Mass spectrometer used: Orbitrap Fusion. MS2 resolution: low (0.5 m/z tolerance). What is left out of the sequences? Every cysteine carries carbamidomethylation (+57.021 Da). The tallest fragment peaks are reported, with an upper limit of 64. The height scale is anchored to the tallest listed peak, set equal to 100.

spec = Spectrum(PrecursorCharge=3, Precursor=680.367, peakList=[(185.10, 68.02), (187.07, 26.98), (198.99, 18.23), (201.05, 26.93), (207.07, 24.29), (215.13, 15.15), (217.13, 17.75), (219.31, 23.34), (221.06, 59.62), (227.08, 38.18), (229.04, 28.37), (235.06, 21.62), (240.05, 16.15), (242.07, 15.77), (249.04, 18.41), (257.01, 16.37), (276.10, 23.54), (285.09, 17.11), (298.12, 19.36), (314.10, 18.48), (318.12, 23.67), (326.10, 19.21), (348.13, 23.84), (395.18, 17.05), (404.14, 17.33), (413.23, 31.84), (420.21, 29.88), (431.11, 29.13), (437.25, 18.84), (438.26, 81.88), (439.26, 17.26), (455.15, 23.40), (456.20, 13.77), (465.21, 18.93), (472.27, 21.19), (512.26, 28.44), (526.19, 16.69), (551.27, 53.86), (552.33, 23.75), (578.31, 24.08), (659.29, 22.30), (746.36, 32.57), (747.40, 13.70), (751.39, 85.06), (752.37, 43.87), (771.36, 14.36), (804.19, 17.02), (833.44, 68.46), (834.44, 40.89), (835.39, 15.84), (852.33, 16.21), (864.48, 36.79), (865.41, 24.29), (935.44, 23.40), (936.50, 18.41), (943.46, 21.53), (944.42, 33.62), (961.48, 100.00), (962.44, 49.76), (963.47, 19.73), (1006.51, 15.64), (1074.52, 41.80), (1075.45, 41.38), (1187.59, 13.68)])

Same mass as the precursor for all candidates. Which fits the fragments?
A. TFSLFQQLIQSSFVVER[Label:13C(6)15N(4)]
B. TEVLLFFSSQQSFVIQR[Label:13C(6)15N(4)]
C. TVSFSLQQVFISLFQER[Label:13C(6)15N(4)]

A, i.e. TFSLFQQLIQSSFVVER[Label:13C(6)15N(4)]. The b and y ion matches total 14 for A, 1 for B and 4 for C.

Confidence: 0.99
Assignments: y1 185.10 | y3 2+ 207.07 | a2 221.06 | b2 249.04 | y2 314.10 | b3-H2O 318.12 | y3-H2O 395.18 | y3 413.23 | y8-H2O 2+ 472.27 | y4 512.26 | b5-H2O 578.31 | y5 659.29 | y6 746.36 | y6 isotope 747.40 | y7 833.44 | y7 isotope 834.44 | b7 or y14 2+ 852.33 | y8-H2O 943.46 | y8 961.48 | y8 isotope 962.44 | y9 1074.52 | y10 1187.59